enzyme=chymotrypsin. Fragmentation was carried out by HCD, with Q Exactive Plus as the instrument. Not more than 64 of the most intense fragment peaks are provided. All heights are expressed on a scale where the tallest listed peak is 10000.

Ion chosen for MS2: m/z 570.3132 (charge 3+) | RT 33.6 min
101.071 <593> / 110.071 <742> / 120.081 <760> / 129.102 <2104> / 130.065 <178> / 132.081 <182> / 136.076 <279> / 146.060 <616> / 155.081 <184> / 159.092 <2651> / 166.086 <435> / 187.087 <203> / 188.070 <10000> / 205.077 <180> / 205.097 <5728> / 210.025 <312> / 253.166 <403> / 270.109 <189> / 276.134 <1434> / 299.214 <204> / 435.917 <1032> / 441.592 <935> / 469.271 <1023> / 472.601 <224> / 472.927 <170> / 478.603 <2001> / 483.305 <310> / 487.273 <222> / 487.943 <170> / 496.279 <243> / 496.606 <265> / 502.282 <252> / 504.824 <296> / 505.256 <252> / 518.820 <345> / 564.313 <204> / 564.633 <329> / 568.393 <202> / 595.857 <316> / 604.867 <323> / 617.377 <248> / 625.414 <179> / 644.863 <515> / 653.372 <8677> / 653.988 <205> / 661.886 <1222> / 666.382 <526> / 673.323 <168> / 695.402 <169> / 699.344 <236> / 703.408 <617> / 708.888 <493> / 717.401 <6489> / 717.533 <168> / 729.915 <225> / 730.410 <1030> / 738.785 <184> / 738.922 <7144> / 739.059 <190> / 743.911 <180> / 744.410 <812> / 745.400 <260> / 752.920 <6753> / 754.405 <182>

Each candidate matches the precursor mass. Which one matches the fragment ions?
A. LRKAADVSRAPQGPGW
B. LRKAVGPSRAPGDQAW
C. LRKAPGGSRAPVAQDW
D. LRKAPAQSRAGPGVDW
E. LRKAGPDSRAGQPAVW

Choose B, LRKAVGPSRAPGDQAW.

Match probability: 99%
Peak labels: y1 = 205.10, y2 = 276.13, b5 = 568.39, b6 = 625.41, b9^2 = 483.31, b10^2 = 518.82, b12^2 = 595.86, b13^2 = 653.37, b14^2 = 717.40, b15^2 = 752.92, y1-18 = 187.09, b2-17 = 253.17, b13-17^2 = 644.86, b14-17^2 = 708.89, b15-18^2 = 743.91, b15-17^2 = 744.41, parent-18^3 = 564.31, parent-17^3 = 564.63, int GP = 155.08, int PGD = 270.11, immonium Q = 101.07, immonium W = 159.09